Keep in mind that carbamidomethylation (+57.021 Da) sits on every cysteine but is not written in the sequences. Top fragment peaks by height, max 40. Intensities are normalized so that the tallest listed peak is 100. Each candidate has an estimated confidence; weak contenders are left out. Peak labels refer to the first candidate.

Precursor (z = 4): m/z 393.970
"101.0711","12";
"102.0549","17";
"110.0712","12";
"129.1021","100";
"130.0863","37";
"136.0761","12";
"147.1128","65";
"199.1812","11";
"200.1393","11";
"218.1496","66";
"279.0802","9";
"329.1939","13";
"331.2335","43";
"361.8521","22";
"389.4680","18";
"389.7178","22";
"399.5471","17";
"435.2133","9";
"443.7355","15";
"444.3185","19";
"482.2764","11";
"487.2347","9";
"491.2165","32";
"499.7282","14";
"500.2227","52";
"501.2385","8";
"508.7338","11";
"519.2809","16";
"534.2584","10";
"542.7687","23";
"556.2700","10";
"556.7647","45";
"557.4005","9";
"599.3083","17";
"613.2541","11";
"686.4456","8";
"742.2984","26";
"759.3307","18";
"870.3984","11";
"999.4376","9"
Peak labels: 147.1128 y1; 218.1496 y2; 331.2335 y3; 444.3185 y4; 557.4005 y5; 686.4456 y6; 482.2764 y12+++; 501.2385 b4; 759.3307 b6; 508.7338 b8++; 129.1021 y1-H2O; 130.0863 y1-NH3; 200.1393 y2-H2O; 613.2541 b5-NH3; 742.2984 b6-NH3; 870.3984 b7-NH3; 435.2133 b7-H2O++; 999.4376 b8-NH3; 499.7282 b8-H2O++; 500.2227 b8-NH3++; 556.2700 b9-H2O++; 556.7647 b9-NH3++; 101.0711 a1; 389.4680 prec-H2O++++; 389.7178 prec-NH3++++; 102.0549 imm. E
Proposed peptides: {"QSREEEKEILIAK": "99%"}
Calculated mass: 1571.8519 Da; Cleavages seen: 9 of 12; Measured neutral mass: 1571.851 Da

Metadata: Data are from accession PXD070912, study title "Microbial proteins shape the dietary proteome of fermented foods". Experimental condition: material: tempeh; extract: SDS lysate, S-Trap tryptic peptides. enzyme=trypsin. The instrument was Orbitrap Exploris 480, and the fragmentation method was HCD.